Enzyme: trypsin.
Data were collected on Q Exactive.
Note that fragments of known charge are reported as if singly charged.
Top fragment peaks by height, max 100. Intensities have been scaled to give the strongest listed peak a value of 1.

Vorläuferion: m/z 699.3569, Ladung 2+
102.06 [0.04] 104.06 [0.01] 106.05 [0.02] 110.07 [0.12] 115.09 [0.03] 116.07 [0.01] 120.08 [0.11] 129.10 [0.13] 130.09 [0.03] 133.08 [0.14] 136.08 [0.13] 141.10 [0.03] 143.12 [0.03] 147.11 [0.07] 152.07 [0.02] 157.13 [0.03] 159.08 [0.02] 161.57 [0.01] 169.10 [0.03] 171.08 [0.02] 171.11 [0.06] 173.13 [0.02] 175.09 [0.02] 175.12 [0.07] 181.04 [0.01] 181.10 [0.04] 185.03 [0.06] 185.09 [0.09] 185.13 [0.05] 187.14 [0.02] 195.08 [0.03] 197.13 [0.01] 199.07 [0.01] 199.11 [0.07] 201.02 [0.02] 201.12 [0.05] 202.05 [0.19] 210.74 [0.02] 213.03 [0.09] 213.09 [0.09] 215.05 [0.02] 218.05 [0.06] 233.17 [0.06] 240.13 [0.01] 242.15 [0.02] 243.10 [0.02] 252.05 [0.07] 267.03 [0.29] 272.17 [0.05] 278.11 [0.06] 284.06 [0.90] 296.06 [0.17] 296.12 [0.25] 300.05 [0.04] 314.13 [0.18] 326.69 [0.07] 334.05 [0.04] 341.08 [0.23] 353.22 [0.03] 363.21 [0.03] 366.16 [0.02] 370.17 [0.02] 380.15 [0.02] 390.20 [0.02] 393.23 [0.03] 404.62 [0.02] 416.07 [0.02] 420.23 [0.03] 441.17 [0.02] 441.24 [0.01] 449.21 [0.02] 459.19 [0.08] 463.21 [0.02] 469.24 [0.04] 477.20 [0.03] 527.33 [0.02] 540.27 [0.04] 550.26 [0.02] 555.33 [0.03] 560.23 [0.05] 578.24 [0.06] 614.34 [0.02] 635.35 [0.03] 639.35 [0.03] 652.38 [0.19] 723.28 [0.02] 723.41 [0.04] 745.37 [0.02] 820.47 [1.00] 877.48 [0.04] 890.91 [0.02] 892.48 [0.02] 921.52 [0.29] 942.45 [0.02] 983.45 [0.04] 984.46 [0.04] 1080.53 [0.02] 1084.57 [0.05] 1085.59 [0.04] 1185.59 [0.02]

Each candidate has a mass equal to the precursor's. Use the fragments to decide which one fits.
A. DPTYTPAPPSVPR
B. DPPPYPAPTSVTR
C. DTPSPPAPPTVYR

The answer is DPTYTPAPPSVPR, option A.

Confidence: 99%
Fragment ions:
| m/z | ion |
|---|---|
| 136.08 | immonium Y |
| 175.12 | y1 |
| 185.09 | a2 |
| 195.08 | b2-H2O |
| 213.09 | b2 |
| 272.17 | y2 |
| 296.12 | b3-H2O |
| 314.13 | b3 |
| 326.69 | y6(2+) |
| 363.21 | int PAPP |
| 366.16 | int TYT |
| 441.24 | y4-NH3 |
| 459.19 | b4-H2O |
| 477.20 | b4 |
| 555.33 | y5 |
| 560.23 | b5-H2O |
| 578.24 | b5 |
| 635.35 | y6-NH3 |
| 652.38 | y6 |
| 723.41 | y7 |
| 820.47 | y8 |
| 921.52 | y9 |
| 1084.57 | y10 |